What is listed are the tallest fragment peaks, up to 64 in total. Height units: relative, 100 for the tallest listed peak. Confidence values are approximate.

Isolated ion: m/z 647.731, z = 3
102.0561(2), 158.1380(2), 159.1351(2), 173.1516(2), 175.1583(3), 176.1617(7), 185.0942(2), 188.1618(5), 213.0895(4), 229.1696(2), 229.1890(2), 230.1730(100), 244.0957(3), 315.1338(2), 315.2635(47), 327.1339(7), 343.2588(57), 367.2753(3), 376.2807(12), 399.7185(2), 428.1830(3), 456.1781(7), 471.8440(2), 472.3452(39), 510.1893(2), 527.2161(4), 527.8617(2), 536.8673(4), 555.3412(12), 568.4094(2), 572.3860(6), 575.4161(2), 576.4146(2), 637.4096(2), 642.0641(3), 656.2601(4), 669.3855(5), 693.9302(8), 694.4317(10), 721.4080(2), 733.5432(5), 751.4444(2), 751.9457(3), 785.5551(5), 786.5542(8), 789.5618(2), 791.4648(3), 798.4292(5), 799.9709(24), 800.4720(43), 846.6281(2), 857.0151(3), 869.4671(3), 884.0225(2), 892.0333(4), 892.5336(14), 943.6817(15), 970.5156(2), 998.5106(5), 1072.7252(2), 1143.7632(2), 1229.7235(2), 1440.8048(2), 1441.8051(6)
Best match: [TMT6plex]-IPDNEAEPIK[TMT6plex]K[TMT6plex] (99%)
Molecular formula: C79[13C]12H152N17[15N]3O25 | Calculated mass: 1940.1551 Da | Bonds covered: 10 of 10 | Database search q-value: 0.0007 | Protein match: Chaperone protein DnaK (dnaK, B8FUN4) | Species: Desulfitobacterium hafniense | Precursor neutral mass: 1940.171 Da | Order not shown by the fragments: none
Peak identities:
376.2807 y1
733.5432 y2
367.2753 y2²⁺
846.6281 y3
943.6817 y4
472.3452 y4²⁺
1072.7252 y5
536.8673 y5²⁺
1143.7632 y6
572.3860 y6²⁺
693.9302 y8²⁺
751.4444 y9²⁺
799.9709 y10²⁺
343.2588 b1
555.3412 b3
669.3855 b4
798.4292 b5
869.4671 b6
998.5106 b7
527.8617 y5-H2O²⁺
791.4648 y10-NH3²⁺
315.2635 a1
970.5156 a7
642.0641 prec-NH3³⁺
185.0942 int PD-CO
213.0895 int PD
244.0957 int NE
315.1338 int NEA
327.1339 int PDN
456.1781 int PDNE
527.2161 int PDNEA
568.4094 int PIK[TMT6plex]
656.2601 int PDNEAE
102.0561 E immonium
230.1730 cleaved tag
694.4317 y8²⁺+i
751.9457 y9²⁺+i
800.4720 y10²⁺+i

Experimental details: The analysed material came from Desulfitobacterium hafniense DCB-2. Sample details: strain: DCB-2; material: cells; extract: OFF-Gel peptide fraction; fraction: 03. Proteolytic enzyme: trypsin. MS/MS on Orbitrap Fusion Lumos, fragmentation by HCD.